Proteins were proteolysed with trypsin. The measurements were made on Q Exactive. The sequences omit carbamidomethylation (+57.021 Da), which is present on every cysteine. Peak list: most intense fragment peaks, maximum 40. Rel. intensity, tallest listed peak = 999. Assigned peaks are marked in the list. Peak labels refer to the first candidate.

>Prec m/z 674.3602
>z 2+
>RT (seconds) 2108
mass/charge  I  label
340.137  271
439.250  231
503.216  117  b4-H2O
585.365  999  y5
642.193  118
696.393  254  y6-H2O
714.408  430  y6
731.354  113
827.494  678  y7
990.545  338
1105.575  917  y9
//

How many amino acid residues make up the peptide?
Its length is 11 residues.

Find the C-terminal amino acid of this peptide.
Lysine (K).

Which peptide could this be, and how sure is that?
EIDYLEPLVEK [99%]

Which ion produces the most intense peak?
The peak at m/z 585.365 is the ion y5, which here means the last 5 residues (PLVEK), charge 1+.